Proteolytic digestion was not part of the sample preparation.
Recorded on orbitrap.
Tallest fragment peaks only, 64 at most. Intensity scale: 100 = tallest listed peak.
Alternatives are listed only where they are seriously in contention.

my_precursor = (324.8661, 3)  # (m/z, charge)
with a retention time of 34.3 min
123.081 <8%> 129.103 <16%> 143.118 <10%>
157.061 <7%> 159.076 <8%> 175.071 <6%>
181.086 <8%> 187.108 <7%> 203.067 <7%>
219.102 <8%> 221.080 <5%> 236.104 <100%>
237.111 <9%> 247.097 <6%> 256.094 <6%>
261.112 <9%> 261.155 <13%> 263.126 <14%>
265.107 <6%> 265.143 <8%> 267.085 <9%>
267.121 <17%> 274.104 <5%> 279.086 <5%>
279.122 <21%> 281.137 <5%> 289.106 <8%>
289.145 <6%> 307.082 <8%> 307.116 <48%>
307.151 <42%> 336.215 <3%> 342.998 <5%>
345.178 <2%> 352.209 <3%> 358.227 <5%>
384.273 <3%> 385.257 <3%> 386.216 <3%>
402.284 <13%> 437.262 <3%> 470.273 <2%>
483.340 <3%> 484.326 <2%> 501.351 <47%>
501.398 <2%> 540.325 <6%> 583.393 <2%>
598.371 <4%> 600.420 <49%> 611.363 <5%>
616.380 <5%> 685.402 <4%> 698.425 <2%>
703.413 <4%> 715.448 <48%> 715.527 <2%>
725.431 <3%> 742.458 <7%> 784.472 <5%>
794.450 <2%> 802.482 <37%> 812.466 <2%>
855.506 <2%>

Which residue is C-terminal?
Valine, V.

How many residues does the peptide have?
A total of 9 residues.

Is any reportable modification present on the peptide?
The answer is no.

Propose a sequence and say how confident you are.
VASDVVRKV [0.99]

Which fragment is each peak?
y(3) 402.284, y(4) 501.351, y(5) 600.420, y(6) 715.448, y(6)^2 358.227, y(7) 802.482, y(8)^2 437.262, b(8) 855.506, y(3)-H2O 384.273, y(3)-NH3 385.257, y(4)-H2O 483.340, y(4)-NH3 484.326, y(5)-NH3 583.393, y(6)-NH3 698.425, y(7)-H2O 784.472, a(2) 143.118, internal ASD-H2O 256.094, internal ASD 274.104, internal DVVR 470.273

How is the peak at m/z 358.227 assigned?
Peak at m/z 358.227, assigned y(6)^2: the last 6 residues (DVVRKV), charge 2+.